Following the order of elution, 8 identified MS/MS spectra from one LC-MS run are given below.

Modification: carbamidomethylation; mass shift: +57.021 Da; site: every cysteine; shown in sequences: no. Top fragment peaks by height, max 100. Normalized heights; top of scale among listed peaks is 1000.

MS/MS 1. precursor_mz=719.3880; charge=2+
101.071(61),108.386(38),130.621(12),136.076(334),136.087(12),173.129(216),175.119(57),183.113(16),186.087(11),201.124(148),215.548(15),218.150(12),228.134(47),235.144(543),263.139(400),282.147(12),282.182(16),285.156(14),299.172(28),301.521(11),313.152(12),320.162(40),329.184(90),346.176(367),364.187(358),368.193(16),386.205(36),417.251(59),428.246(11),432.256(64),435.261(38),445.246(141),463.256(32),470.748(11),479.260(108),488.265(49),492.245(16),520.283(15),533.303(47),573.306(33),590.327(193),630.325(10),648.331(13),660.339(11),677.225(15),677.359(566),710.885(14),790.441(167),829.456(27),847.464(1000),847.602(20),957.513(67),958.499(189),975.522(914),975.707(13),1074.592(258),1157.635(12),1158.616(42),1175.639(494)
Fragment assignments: 175.119 [y1], 432.256 [y4], 533.303 [y5], 590.327 [y6], 677.359 [y7], 790.441 [y8], 847.464 [y9], 975.522 [y10], 488.265 [y10(2+)], 1074.592 [y11], 1175.639 [y12], 263.139 [b2], 364.187 [b3], 463.256 [b4], 648.331 [b6], 829.456 [y9-H2O], 957.513 [y10-H2O], 958.499 [y10-NH3], 479.260 [y10-H2O(2+)], 1157.635 [y12-H2O], 1158.616 [y12-NH3], 346.176 [b3-H2O], 445.246 [b4-H2O], 573.306 [b5-H2O], 630.325 [b6-H2O], 235.144 [a2], 435.261 [a4], 173.129 [internal VT-CO], 183.113 [internal VT-H2O], 186.087 [internal QG], 201.124 [internal VT], 228.134 [internal VQ], 285.156 [internal VQG], 299.172 [internal QGI], 329.184 [internal TVQ], 386.205 [internal TVQG], 101.071 [immonium Q], 136.076 [immonium Y]
Hits:
#1 YVTVQGISGTGSLR (secure)
Precursor mass error: -0.6 ppm
Backbone bonds with an ion: 10 of 13
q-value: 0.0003
From protein: Aspartate aminotransferase, mitochondrial (GOT2, P00508)
Residues: 119-132

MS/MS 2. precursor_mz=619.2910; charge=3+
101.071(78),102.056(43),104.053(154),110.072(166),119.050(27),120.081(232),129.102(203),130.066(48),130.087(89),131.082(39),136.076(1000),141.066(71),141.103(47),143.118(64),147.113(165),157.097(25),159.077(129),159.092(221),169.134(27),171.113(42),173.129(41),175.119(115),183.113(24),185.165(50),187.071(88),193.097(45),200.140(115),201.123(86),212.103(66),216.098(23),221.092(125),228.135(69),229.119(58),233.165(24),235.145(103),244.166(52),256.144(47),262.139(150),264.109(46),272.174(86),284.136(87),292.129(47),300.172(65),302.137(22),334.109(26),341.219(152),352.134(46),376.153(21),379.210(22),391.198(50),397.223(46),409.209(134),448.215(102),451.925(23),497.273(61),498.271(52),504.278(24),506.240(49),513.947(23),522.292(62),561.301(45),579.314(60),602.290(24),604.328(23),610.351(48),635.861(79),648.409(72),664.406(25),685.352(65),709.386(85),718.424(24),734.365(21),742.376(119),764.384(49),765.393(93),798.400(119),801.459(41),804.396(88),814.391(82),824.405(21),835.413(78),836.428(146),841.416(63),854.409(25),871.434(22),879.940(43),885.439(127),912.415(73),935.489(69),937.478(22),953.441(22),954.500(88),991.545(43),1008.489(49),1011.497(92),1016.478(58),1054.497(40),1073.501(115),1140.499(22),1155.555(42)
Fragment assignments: 175.119 [y1], 391.198 [y3], 448.215 [y4], 561.301 [y5], 804.396 [y7], 1054.497 [y9], 159.077 [b2], 216.098 [y4-NH3(2+)], 141.066 [b2-H2O], 131.082 [a2], 228.135 [internal GLG], 102.056 [immonium E], 136.076 [immonium Y], 159.092 [immonium W]
Hits:
#1 SAYPNPTASYWGLGESR (probable)
Precursor mass error: -1.3 ppm
Backbone bonds with an ion: 7 of 16
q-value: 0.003
From protein: Signal transducer and activator of transcription (STAT6, A0A8V1A4W2)
Residues: 976-992
Further peaks fit a co-eluting peptide: YGMAEYLFDK, charge 2, m/z 618.78; its peaks: 147.113 [y1], 221.092 [b2], 262.139 [y2], 352.134 [b3], 409.209 [y3], 522.292 [y4], 685.352 [y5], 885.439 [y7], 1016.478 [y8], 1073.501 [y9]

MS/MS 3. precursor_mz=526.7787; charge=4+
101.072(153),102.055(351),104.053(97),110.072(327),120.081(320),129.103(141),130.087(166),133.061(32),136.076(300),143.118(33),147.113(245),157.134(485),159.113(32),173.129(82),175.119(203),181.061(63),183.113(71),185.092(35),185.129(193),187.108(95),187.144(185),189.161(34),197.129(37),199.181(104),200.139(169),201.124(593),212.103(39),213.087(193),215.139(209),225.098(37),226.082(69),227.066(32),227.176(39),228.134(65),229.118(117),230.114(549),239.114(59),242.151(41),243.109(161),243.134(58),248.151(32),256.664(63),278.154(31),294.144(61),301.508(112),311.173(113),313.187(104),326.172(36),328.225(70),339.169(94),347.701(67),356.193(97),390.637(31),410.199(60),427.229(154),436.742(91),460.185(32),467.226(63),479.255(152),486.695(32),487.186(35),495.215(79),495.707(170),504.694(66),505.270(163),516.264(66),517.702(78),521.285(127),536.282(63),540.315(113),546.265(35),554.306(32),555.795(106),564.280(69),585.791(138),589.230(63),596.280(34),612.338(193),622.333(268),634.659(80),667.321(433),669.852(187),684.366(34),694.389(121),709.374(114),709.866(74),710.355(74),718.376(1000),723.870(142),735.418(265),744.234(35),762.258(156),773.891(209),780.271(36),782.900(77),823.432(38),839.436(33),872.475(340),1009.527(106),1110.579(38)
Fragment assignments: 175.119 [y1], 521.285 [y4], 622.333 [y5], 735.418 [y6], 872.475 [y7], 436.742 [y7(2+)], 1009.527 [y8], 505.270 [y8(2+)], 1110.579 [y9], 555.795 [y9(2+)], 612.338 [y10(2+)], 669.852 [y11(2+)], 718.376 [y12(2+)], 479.255 [y12(3+)], 782.900 [y13(2+)], 839.436 [y14(2+)], 185.129 [b2], 313.187 [b3], 427.229 [b4], 540.315 [b5], 709.374 [y12-H2O(2+)], 709.866 [y12-NH3(2+)], 773.891 [y13-H2O(2+)], 410.199 [b4-NH3], 157.134 [a2], 185.092 [internal PD-CO], 187.144 [internal LT-CO], 197.129 [internal LT-H2O], 200.139 [internal NI-CO], 201.124 [internal DL-CO], 213.087 [internal PD], 215.139 [internal LT], 228.134 [internal NI], 229.118 [internal DL], 239.114 [internal TH], 242.151 [internal LQ], 243.109 [internal QN], 243.134 [internal IE], 326.172 [internal PDL], 356.193 [internal LQN], 467.226 [internal DLTH], 564.280 [internal PDLTH], 101.072 [immonium Q], 102.055 [immonium E], 110.072 [immonium H], 120.081 [immonium F]
Hits:
#1 ALQNIEPDLTHHLTFQAR (secure)
Precursor mass error: -0.2 ppm
Backbone bonds with an ion: 14 of 17
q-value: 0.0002
From protein: Vacuolar protein sorting 13 homolog B (VPS13B, A0A8V0YH92)
Residues: 2889-2906

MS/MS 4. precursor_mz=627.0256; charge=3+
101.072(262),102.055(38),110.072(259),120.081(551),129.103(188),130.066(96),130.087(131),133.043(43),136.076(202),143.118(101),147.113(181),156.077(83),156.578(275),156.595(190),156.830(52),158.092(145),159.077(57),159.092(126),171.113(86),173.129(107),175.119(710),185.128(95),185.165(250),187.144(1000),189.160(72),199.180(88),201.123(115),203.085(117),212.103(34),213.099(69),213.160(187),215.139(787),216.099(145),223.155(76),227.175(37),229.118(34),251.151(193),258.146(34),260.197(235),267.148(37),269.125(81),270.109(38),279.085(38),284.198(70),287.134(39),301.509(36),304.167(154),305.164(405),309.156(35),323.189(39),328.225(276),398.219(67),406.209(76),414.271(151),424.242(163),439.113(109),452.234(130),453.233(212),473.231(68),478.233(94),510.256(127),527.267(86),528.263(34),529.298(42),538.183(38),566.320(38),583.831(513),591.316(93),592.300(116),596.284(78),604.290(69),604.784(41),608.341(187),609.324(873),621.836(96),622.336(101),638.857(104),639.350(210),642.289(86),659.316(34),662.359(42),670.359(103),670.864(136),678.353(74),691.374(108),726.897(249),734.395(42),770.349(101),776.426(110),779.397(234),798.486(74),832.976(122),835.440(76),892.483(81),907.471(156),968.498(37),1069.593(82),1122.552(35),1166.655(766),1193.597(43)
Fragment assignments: 147.113 [y1], 260.197 [y2], 529.298 [y5], 798.486 [y7], 1069.593 [y10], 1166.655 [y11], 583.831 [y11(2+)], 691.374 [y13(2+)], 726.897 [y14(2+)], 776.426 [y15(2+)], 832.976 [y16(2+)], 215.139 [b2], 328.225 [b3], 129.103 [y1-H2O], 130.087 [y1-NH3], 638.857 [y12-H2O(2+)], 639.350 [y12-NH3(2+)], 187.144 [a2], 258.146 [internal VAS], 269.125 [internal ASQ-H2O], 270.109 [internal PGD], 284.198 [internal LVA], 287.134 [internal ASQ], 101.072 [immonium Q]
Hits:
#1 TLLVASQPGDVIRPGDLK (secure)
Precursor mass error: -1.3 ppm
Backbone bonds with an ion: 10 of 17
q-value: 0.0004
From protein: DnaJ homolog subfamily A member 1 (LOC425431, A0A8V1AFD3)
Residues: 377-394

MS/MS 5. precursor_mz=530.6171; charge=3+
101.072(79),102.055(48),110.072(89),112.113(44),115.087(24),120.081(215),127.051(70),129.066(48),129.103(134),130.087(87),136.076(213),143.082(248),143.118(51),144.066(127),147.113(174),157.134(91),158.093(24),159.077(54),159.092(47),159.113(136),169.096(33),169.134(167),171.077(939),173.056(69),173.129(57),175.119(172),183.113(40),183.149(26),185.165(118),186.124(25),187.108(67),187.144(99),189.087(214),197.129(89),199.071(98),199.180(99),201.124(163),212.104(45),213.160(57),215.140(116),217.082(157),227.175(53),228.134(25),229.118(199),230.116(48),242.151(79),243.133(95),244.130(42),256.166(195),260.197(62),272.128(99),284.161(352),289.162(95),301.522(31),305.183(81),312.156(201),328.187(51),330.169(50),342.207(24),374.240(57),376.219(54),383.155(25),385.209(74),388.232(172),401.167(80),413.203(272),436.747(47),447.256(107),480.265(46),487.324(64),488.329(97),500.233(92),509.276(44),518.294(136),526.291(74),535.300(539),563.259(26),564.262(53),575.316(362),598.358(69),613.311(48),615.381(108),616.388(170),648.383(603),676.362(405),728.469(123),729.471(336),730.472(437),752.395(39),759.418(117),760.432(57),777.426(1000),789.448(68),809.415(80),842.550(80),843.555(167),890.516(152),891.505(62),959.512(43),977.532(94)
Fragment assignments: 147.113 [y1], 305.183 [y3], 376.219 [y4], 447.256 [y5], 518.294 [y6], 575.316 [y7], 676.362 [y8], 789.448 [y9], 977.532 [y11], 173.056 [b2], 272.128 [b3], 401.167 [b4], 500.233 [b5], 129.103 [y1-H2O], 130.087 [y1-NH3], 201.124 [y2-NH3], 330.169 [y8-NH3(2+)], 436.747 [y10-H2O(2+)], 959.512 [y11-H2O], 480.265 [y11-H2O(2+)], 383.155 [b4-H2O], 244.130 [a3], 102.055 [immonium E]
Hits:
#1 GDVEVISTLTGAAASAK (secure)
Precursor mass error: -0.8 ppm
Backbone bonds with an ion: 13 of 16
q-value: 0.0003
From protein: Carrier domain-containing protein (LOC420486, A0A8V0XKA1)
Residues: 749-765

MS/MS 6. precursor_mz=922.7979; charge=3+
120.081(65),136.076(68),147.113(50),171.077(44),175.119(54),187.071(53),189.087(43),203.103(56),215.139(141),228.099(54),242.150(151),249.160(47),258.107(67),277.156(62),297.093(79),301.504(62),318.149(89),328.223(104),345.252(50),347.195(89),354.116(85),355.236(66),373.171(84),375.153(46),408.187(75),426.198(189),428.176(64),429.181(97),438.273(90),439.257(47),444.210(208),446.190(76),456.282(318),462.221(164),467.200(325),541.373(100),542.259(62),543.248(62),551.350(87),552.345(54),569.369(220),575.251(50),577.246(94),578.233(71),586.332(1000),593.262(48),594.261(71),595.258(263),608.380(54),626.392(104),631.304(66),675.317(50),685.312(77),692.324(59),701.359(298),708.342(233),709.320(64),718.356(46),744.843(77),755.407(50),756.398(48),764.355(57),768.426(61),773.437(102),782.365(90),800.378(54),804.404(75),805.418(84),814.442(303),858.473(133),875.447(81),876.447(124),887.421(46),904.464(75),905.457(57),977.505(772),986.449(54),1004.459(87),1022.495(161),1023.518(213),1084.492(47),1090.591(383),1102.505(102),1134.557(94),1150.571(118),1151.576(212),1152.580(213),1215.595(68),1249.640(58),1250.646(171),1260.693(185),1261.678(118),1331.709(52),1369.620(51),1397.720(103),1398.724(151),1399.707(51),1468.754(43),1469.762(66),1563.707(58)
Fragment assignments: 175.119 [y1], 586.332 [y5], 701.359 [y6], 814.442 [y7], 977.505 [y8], 1090.591 [y9], 1260.693 [y11], 203.103 [b2], 462.221 [b5], 1563.707 [b18], 373.171 [b4-H2O], 444.210 [b5-H2O], 1004.459 [b11-H2O], 242.150 [internal AGL], 355.236 [internal AGLI], 136.076 [immonium Y]
Hits:
#1 TTSTAPSSTSTPAASSAGLIYIDPSNLR (probable)
Precursor mass error: -0.0 ppm
Backbone bonds with an ion: 10 of 27
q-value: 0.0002
From protein: E3 ubiquitin-protein ligase UBR5 (UBR5, A0A8V0YDJ7)
Residues: 1735-1762

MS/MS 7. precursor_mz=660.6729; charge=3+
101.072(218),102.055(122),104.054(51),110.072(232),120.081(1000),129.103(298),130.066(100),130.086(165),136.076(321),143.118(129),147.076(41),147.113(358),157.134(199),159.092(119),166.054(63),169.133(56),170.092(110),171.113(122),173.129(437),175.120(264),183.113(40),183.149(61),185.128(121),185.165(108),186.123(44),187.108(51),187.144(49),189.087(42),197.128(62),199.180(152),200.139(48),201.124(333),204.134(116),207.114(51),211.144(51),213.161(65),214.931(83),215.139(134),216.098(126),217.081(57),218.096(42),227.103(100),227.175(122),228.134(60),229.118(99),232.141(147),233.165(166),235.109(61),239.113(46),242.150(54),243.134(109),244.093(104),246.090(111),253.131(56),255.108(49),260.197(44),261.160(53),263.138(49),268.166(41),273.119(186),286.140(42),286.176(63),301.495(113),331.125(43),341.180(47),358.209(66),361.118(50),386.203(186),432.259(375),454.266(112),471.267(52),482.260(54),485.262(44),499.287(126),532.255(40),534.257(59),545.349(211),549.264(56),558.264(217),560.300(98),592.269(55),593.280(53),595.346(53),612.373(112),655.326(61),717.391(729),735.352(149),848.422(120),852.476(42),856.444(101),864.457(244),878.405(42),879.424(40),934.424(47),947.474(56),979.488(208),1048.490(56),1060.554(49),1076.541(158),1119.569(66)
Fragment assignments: 175.120 [y1], 232.141 [y2], 432.259 [y4], 545.349 [y5], 717.391 [y7], 864.457 [y8], 979.488 [y9], 273.119 [b3], 386.203 [b4], 499.287 [b5], 612.373 [b6], 255.108 [b3-H2O], 482.260 [b5-NH3], 595.346 [b6-NH3], 856.444 [b9-NH3], 358.209 [a4], 286.140 [internal GDI], 331.125 [internal SQD], 101.072 [immonium Q], 120.081 [immonium F]
Hits:
#1 GTNLLLSSSQDFGDITVGR (secure)
Precursor mass error: +0.4 ppm
Backbone bonds with an ion: 11 of 18
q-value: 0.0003
From protein: Soluble calcium-activated nucleotidase 1 (CANT1, A0A8V1AMW1)
Residues: 317-335

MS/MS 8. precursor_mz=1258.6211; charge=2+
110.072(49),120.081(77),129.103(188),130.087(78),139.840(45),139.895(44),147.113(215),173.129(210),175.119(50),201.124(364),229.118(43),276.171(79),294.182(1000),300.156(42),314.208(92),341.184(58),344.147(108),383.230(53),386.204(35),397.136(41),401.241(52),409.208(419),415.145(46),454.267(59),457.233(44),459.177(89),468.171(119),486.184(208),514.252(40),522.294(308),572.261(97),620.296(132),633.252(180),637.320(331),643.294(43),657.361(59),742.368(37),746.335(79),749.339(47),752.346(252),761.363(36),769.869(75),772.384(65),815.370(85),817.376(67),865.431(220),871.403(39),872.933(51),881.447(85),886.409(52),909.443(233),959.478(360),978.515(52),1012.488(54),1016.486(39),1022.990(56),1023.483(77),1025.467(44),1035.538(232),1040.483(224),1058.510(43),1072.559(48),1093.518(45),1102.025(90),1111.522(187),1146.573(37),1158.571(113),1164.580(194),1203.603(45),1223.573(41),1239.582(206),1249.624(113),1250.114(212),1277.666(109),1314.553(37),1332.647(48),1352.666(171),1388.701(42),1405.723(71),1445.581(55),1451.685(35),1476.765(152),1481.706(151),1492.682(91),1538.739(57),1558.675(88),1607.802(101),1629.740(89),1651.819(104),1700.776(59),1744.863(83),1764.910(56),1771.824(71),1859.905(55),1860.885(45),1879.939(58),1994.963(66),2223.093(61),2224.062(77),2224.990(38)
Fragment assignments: 147.113 [y1], 294.182 [y2], 409.208 [y3], 522.294 [y4], 637.320 [y5], 752.346 [y6], 865.431 [y7], 978.515 [y8], 1035.538 [y9], 1164.580 [y10], 1277.666 [y11], 1405.723 [y12], 1476.765 [y13], 1607.802 [y14], 1744.863 [y15], 872.933 [y15(2+)], 1859.905 [y16], 1022.990 [y18(2+)], 1058.510 [y19(2+)], 1102.025 [y20(2+)], 1158.571 [y21(2+)], 201.124 [b2], 314.208 [b3], 401.241 [b4], 657.361 [b7], 772.384 [b8], 909.443 [b9], 1040.483 [b10], 1111.522 [b11], 1239.582 [b12], 620.296 [b12(2+)], 1352.666 [b13], 1481.706 [b14], 1538.739 [b15], 769.869 [b15(2+)], 1651.819 [b16], 1764.910 [b17], 1879.939 [b18], 1994.963 [b19], 129.103 [y1-H2O], 130.087 [y1-NH3], 276.171 [y2-H2O], 1146.573 [y10-H2O], 1388.701 [y12-NH3], 383.230 [b4-H2O], 454.267 [b5-H2O], 1093.518 [b11-H2O], 761.363 [b15-NH3(2+)], 173.129 [a2], 881.447 [a9], 1012.488 [a10], 1249.624 [p-H2O(2+)], 1250.114 [p-NH3(2+)], 229.118 [internal LD], 300.156 [internal IEG], 344.147 [internal LDD], 386.204 [internal LSAN], 457.233 [internal LLDD], 459.177 [internal DDID], 110.072 [immonium H], 120.081 [immonium F], 1023.483 [y18(2+) isotope]
Hits:
#1 TVLSANADHMAQIEGLLDDIDFK (secure)
Precursor mass error: +0.5 ppm
Backbone bonds with an ion: 20 of 22
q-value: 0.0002

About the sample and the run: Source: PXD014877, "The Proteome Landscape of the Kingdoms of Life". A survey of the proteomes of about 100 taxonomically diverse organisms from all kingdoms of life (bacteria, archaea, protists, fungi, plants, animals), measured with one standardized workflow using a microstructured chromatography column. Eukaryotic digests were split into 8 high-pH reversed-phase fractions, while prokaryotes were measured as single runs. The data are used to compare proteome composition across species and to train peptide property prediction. The sample: organism: Gallus gallus; fraction: high-pH fraction 7. Protein digestion was performed with trypsin. Measured on Q Exactive (HCD).